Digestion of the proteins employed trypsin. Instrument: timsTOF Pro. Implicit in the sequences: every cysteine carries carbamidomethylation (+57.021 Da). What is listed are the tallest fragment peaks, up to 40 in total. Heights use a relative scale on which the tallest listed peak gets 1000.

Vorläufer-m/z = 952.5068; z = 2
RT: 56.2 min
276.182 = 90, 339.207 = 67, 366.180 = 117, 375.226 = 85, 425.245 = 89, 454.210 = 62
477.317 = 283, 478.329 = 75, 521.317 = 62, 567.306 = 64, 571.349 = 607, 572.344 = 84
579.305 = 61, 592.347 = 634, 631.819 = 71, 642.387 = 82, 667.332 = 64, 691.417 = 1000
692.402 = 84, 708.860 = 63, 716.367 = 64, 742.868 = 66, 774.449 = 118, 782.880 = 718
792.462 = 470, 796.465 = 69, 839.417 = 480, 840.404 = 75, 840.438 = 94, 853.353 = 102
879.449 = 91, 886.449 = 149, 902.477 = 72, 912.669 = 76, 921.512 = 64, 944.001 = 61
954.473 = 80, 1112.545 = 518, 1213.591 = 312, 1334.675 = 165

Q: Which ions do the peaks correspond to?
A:
y_3 +DIK 375.226
y_5 +PV 571.349
y_6 +A 642.387
y_8 +DE 886.449
y_10 +PE 1112.545
y_11 +T 1213.591
y_14++ +HDV 782.880
y_15++ +I 839.417
b_4 477.317
b_5 +D 592.347
b_6 +V 691.417
b_7 +T 792.462
b_10++ +PED 567.306
b_11++ +E 631.819
b_12++ +A 667.332
b_16++ 879.449
b_7-H2O 774.449
p-NH3++ 944.001
internal IHD 366.180

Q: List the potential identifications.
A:
  LIIHDVTPEDEAPVDIK (prob. 99%)

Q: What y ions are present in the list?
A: y3, y5, y6, y8, y10, y11, y14 and y15.

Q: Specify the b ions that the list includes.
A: b4, b5, b6, b7, b10, b11, b12 and b16.